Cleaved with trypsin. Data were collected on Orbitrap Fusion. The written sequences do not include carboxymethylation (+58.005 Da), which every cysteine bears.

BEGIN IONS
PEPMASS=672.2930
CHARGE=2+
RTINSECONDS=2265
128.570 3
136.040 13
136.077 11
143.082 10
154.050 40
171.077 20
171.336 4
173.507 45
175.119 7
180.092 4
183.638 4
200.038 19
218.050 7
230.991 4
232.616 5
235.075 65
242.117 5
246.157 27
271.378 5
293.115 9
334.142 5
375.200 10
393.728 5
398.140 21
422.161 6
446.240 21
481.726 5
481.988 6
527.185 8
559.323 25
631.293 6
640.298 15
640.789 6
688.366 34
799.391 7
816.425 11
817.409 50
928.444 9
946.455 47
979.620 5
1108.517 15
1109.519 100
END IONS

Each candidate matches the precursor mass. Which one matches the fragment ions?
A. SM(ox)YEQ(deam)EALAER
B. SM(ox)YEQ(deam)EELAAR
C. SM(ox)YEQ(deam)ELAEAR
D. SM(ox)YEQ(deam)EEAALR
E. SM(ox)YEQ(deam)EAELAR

Best fit: C

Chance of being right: 0.99
Assigned peaks:
mz,ion
136.077,immonium Y
171.077,b2-CH4SO
175.119,y1
235.075,b2
246.157,y2
293.115,internal YE
334.142,b3-CH4SO
375.200,y3
398.140,b3
422.161,internal YEQ(deam)
446.240,y4
527.185,b4
559.323,y5
640.298,p-CH4SO++
688.366,y6
799.391,y7-H2O
817.409,y7
928.444,y8-H2O
946.455,y8
1109.519,y9